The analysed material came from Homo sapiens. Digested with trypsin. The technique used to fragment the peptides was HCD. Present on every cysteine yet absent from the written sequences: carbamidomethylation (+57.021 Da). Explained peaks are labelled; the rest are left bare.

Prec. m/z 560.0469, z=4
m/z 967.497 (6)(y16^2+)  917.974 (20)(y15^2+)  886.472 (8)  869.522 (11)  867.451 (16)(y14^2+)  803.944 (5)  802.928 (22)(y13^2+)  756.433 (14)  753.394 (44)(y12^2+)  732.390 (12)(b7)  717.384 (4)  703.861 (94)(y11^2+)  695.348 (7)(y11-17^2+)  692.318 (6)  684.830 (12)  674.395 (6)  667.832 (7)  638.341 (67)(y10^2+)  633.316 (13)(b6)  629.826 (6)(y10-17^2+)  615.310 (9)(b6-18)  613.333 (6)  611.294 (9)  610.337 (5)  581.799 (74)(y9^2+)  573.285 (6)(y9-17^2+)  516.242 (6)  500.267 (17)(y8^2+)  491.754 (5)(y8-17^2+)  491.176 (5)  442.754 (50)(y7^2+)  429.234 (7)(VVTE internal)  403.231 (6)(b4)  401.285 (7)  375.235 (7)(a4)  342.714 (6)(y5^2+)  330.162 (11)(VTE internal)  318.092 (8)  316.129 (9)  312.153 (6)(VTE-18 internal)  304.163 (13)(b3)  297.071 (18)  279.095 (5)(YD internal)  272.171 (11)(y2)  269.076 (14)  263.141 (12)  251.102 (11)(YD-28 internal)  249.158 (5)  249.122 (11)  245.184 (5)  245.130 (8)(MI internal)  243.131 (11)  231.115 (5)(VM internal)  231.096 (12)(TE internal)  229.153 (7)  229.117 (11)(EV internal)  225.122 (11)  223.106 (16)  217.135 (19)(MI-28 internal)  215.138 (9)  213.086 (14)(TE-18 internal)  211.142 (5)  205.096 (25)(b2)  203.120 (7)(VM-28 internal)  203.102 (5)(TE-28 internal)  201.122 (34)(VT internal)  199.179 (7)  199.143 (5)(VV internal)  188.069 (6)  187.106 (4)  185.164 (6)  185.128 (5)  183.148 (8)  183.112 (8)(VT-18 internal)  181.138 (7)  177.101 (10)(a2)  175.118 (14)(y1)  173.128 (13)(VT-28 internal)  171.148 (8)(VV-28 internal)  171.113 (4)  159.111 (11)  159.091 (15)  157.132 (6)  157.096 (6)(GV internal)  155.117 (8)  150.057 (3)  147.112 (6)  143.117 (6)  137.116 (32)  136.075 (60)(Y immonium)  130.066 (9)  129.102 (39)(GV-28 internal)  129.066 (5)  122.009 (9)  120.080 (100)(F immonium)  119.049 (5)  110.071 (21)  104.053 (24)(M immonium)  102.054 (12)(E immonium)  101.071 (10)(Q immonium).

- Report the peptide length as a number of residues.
  19 residues.

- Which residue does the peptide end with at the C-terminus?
  R, arginine.

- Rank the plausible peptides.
  FGVVTEVVMIYDAEKQRPR
Chance of being right: 0.99

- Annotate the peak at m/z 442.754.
  Assignment for m/z 442.754: y7^2+, i.e. the last 7 residues (AEKQRPR), charge 2+.